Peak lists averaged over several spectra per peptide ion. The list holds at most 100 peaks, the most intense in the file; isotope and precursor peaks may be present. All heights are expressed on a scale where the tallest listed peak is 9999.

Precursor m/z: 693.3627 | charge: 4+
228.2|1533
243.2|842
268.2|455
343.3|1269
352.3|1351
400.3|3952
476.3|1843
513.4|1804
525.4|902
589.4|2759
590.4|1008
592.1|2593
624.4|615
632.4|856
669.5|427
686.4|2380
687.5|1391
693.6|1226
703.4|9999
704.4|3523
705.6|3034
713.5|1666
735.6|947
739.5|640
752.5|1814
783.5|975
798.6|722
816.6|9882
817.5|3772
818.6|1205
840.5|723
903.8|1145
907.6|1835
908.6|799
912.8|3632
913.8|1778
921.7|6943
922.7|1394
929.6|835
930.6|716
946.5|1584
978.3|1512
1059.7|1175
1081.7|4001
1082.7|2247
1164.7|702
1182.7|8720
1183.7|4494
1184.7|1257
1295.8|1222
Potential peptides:
1. KM(ox)EAINLIEDSTNITSSGHSLLGPVK | 0.99
Elemental formula: C118H200N32O42S; Explained intensity: 72%
Fragment matches:
y3	343.3
y4	400.3
y5	513.4
y7	713.5
y9	907.6
y11	1081.7
y12	1182.7
y12 2+	592.1
y13	1295.8
y18 2+	921.7
y19 2+	978.3
b4	476.3
b5	589.4
b6	703.4
b6 2+	352.3
b7	816.6
b8	929.6
y2-H2O	228.2
y12-H2O	1164.7
b6-NH3	686.4
b7-H2O	798.6
b5 13C	590.4
b6-NH3 13C	687.5
b6 13C	704.4
b7 13C	817.5
y9 13C	908.6
y11 13C	1082.7

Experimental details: The analysed material came from Zea mays. The experiment used HCD for fragmentation. The fragment scans are low resolution (about ±0.5 m/z).